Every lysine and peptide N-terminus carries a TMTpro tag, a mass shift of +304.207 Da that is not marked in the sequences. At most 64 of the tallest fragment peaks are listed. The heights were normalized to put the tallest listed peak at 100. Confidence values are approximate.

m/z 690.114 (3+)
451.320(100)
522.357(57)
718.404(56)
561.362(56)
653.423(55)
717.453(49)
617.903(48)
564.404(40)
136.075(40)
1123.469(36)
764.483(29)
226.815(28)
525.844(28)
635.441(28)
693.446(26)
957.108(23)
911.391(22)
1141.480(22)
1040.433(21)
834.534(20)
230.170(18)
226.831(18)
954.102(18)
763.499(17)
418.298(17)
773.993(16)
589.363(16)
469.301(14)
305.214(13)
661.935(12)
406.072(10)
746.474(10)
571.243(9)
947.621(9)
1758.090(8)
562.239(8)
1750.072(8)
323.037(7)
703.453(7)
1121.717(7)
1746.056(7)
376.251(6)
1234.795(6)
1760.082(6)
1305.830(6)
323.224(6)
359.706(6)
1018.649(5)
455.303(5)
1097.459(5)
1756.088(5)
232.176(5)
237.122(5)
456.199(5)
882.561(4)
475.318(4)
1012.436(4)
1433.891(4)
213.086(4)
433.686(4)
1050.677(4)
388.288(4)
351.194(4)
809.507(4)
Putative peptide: AKELALAQIAK (99%)
Modified residues: only the fixed ones; Chemical formula: C76[13C]21H169N17[15N]6O24; Calculated monoisotopic mass: 2067.3237 Da; Explained intensity: 49%; Cleavages seen: 9 of 10; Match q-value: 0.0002; From protein: BMP family ABC transporter substrate-binding protein (B9G79_16100, A0A1Z3NBX7); Protein's organism: Bdellovibrio bacteriovorus; Residues whose order the peaks leave open: K2-E3
Labelled peaks:
305.214	cleaved tag
376.251	b1
451.320	y1
469.301	b3++
522.357	y2
525.844	b4++
561.362	b5++
617.903	b6++
635.441	y3
653.423	b7++
717.453	b8++
746.474	y4-NH3
763.499	y4
773.993	b9++
809.507	b10++
834.534	y5
947.621	y6
1018.649	y7
1050.677	b4
1121.717	b5
1234.795	b6
1305.830	b7
1433.891	b8

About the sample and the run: organism=Bdellovibrio bacteriovorus HD100. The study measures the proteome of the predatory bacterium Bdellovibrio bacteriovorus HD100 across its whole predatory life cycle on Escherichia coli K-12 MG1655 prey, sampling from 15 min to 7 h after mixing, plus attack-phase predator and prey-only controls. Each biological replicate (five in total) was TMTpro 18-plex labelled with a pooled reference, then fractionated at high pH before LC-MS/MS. Sample conditions: strain: HD100 and K-12 MG1655; material: cell pellet; genotype: wild type; medium: Ca/HEPES buffer. Peptides were generated by digestion with trypsin. Acquired on Orbitrap Fusion Lumos.